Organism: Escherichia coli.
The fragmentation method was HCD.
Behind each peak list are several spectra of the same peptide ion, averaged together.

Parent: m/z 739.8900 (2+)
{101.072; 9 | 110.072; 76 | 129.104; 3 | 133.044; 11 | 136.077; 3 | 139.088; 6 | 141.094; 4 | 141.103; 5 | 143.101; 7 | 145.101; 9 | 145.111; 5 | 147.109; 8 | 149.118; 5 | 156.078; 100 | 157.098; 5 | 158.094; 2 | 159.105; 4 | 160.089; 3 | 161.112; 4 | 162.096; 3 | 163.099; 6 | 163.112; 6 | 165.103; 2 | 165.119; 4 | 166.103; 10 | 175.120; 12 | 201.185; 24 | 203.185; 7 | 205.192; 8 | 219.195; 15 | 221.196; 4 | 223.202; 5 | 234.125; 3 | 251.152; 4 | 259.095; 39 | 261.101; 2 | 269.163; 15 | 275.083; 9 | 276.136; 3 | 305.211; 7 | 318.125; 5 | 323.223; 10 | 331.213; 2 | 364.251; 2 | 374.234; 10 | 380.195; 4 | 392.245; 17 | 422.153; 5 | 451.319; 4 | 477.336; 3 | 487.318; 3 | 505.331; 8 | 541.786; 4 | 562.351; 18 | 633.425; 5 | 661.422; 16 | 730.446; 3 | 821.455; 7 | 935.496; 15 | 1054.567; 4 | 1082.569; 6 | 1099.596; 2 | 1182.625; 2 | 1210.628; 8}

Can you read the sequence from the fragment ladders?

The 2+ precursor ion, m/z 739.8900, has neutral mass 1477.765 Da.

b series, reading in from the N-terminus, initial value a proton (1.007):
b1 392.245: +391.238 = S with the terminal +304.21
b2 505.331: +113.086 = L/I
b3 562.351: +57.020 = G
b4 661.422: +99.071 = V
b? 821.455: +160.033 = tentatively C + G, order unknown
b? 935.496: +114.041 = N
b? 1082.569: +147.073 = F
b? 1210.628: +128.059 = Q
Gap between the last b ion and the whole peptide (MH+, less water): 250.13 = tentatively H + L/I, order unknown

The steps fix (itraq8)-SLGV(160.033 Da)NFQ(250.13 Da), where a mass stands for residues that they leave open. Mass does not tell L from I, so L stands for either.

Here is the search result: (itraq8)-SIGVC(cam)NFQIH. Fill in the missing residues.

Gap 160.033 -> C(cam) (160.031)
Gap 250.13 -> IH (250.143)
Total: 1477.765 Da calculated, 1477.765 Da from the precursor.

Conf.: 99%
Identified fragments: Q immonium 101.072; H immonium 110.072; internal GV-CO 129.104; C(cam) immonium 133.044; y1 156.078; internal GV 157.098; y2-H2O 251.152; y2 269.163; internal C(cam)N 275.083; internal FQ 276.136; cleaved tag 305.211; a1 364.251; y3-NH3 380.195; b1 392.245; internal C(cam)NF 422.153; a2 477.336; b2-H2O 487.318; b2 505.331; b3 562.351; a4 633.425; b4 661.422; b5 821.455; b6 935.496; a7 1054.567; b7 1082.569; a8 1182.625; b8 1210.628